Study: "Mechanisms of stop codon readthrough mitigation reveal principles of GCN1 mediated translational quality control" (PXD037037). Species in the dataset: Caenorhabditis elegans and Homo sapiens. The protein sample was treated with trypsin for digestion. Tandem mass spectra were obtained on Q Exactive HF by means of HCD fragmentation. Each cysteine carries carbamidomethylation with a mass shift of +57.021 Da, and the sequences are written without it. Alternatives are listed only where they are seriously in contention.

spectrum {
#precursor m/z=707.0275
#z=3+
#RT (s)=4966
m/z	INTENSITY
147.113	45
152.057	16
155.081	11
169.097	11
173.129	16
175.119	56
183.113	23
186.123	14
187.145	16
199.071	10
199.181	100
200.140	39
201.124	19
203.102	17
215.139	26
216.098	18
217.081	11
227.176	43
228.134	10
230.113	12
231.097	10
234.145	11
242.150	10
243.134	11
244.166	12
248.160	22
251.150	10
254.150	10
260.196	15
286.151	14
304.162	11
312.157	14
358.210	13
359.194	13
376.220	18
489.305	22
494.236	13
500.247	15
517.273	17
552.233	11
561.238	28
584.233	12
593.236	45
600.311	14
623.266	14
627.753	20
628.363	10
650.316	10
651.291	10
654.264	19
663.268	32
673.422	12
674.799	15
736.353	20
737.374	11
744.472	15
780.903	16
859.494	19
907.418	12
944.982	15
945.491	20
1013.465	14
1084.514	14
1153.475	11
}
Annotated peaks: 147.11 (y1 +K); 248.16 (y2 +T); 376.22 (y3 +Q); 489.31 (y4 +L); 673.42 (y6 +AL); 744.47 (y7 +A); 859.49 (y8 +D); 227.18 (b2 +LL); 358.21 (y3-18); 359.19 (y3-17); 199.18 (a2)
Matches: {"LLEEGKDEM(+15.99)AQDAALLQTK": "highly likely"}
Modified residues: oxidation on M9; Theoretical neutral mass: 2118.0515 Da; Mass error: +4.3 ppm; Source protein: Uncharacterized protein F23B12.7 (F23B12.7, Q19753); Protein positions: 126-144; Taxon: Caenorhabditis elegans; Measured neutral mass: 2118.061 Da; Stretches of unproven order: E3-Q11, A14-L15